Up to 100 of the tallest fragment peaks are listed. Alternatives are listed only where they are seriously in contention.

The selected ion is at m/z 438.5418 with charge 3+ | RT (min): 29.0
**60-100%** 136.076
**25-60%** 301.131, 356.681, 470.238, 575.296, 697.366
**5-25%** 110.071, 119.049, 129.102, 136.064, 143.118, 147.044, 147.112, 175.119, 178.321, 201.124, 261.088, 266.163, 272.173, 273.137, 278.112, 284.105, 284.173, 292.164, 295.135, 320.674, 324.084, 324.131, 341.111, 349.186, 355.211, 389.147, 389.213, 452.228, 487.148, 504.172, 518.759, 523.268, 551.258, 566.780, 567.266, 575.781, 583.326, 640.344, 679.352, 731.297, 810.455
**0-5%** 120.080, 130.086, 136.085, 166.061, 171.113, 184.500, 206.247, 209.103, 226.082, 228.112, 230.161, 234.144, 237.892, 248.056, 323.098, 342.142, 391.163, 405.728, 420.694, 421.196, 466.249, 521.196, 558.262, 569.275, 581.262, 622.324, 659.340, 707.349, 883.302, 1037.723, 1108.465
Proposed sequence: YNQ(-17.03)DIGGIDAHK (75%)
Precursor neutral mass: 1312.604 Da
Peak identities:
147.11: y1 +K
284.17: y2 +H
355.21: y3 +A
470.24: y4 +D
583.33: y5 +I
292.16: y5^2+
640.34: y6 +G
320.67: y6^2+
697.37: y7 +G
349.19: y7^2+
810.46: y8 +I
405.73: y8^2+
518.76: y10^2+ +Q(-17.03)D
575.78: y11^2+ +N
278.11: b2 +YN
389.15: b3 +Q(-17.03)
504.17: b4 +D
731.30: b7 +IGG
129.10: y1-H2O
130.09: y1-NH3
266.16: y2-H2O
452.23: y4-H2O
622.32: y6-H2O
679.35: y7-H2O
566.78: y11-H2O^2+
567.27: y11-NH3^2+
261.09: b2-NH3
487.15: b4-NH3
143.12: int(IG-CO)
171.11: int(IG)
209.10: int(AH)
226.08: int(NQ(-17.03))
324.13: int(DAH)
341.11: int(NQ(-17.03)D)
110.07: immonium H
136.08: immonium Y

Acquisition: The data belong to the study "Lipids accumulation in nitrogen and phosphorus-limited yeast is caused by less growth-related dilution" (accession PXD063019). The study covers Yarrowia lipolytica and Rhodotorula toruloides. Sample details: strain: IFO0880; material: cells; method: label-free data-dependent acquisition, Orbitrap Fusion Lumos. Digestion protease: trypsin. The technique used to fragment the peptides was HCD.